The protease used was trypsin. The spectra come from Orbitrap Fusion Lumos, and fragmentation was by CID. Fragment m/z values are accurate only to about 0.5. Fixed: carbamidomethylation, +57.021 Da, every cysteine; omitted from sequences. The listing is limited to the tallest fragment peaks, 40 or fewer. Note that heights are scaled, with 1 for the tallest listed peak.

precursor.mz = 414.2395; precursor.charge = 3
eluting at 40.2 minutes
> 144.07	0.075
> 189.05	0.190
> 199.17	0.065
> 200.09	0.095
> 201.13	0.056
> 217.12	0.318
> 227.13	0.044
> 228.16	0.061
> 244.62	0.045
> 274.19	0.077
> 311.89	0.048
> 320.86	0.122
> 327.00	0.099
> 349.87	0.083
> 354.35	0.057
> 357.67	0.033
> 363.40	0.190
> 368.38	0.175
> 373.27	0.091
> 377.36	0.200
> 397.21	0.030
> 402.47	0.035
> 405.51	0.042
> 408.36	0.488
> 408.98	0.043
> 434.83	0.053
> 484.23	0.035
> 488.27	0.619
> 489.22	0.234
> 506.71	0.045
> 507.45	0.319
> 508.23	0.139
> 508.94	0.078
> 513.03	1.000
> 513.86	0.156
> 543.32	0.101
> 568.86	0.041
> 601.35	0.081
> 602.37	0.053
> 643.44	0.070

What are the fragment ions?
y3 = 373.27; y4 = 488.27; y4(2+) = 244.62; y5 = 601.35; y6(2+) = 349.87; y9(2+) = 513.03; b2 = 217.12; b5 = 543.32; b6(2+) = 320.86; b7(2+) = 377.36; b8(2+) = 434.83; b2-H2O = 199.17; b2-NH3 = 200.09; b7-H2O(2+) = 368.38; a2 = 189.05; p-H2O(3+) = 408.36; y4 isotope = 489.22

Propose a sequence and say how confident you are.
DTGRLPIDVVR
Certainty: 99%

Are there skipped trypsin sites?
1 in total, after R4.

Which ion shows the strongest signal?
What appears at m/z 513.03 is y9(2+), namely the last 9 residues (GRLPIDVVR), charge 2+.

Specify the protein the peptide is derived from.
Formyltetrahydrofolate deformylase (purU, U1F8P5), residues 128 to 138.

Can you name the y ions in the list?
y3, y4, y5, y6 and y9.